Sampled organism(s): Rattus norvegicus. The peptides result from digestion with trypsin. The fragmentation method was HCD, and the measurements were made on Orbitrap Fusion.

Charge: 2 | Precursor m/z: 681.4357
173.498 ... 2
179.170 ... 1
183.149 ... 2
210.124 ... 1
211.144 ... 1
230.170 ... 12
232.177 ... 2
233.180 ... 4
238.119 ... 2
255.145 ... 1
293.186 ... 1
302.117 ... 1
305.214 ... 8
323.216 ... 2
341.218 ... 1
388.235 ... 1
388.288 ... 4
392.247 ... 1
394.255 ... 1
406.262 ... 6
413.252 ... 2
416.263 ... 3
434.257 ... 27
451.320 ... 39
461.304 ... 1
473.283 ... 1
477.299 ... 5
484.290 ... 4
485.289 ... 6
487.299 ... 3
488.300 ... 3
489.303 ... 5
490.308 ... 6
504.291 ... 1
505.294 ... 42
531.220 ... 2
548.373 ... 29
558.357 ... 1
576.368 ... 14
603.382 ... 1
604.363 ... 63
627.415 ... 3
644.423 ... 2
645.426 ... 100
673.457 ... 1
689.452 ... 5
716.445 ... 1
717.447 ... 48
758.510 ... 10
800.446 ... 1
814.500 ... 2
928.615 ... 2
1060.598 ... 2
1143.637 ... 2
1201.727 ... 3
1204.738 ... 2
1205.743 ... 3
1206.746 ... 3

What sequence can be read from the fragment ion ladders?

The precursor appears at m/z 681.4357 with charge 2+; its neutral mass is 1360.857 Da.

We read the y series from the C-terminus, starting from water plus a proton (19.018):
y1 451.320: +432.302 = K(+304.21)
y2 548.373: +97.053 = P
y3 645.426: +97.053 = P
y4 758.510: +113.084 = L/I
y6 928.615: +170.105 = a mass that would fit A + V, or G + L/I
Delta (MH+ - last y): 433.25 = E with the terminal +304.21

The b ladder begins at 1.007 (a proton) and is read from the N-terminus:
b1 434.257: +433.250 = E with the terminal +304.21
b2 505.294: +71.037 = A
b3 604.363: +99.069 = V
b4 717.447: +113.084 = L/I
b5 814.500: +97.053 = P
Between the last b ion and the whole peptide (MH+ - H2O): 529.35 = a mass that would fit K(+304.21) + P

matched_peptide = [+304.2071]-EAVLPPK[+304.2071]; calculated_mass = 1360.858 Da. Caveat: nothing in these steps tells L from I.

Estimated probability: 0.99
What each peak is:
| m/z | ion |
|---|---|
| 183.149 | internal-LP-CO |
| 211.144 | internal-LP |
| 305.214 | tag ion |
| 406.262 | a1 |
| 434.257 | b1 |
| 451.320 | y1 |
| 477.299 | a2 |
| 505.294 | b2 |
| 548.373 | y2 |
| 576.368 | a3 |
| 604.363 | b3 |
| 627.415 | y3-H2O |
| 645.426 | y3 |
| 689.452 | a4 |
| 717.447 | b4 |
| 758.510 | y4 |
| 814.500 | b5 |
| 928.615 | y6 |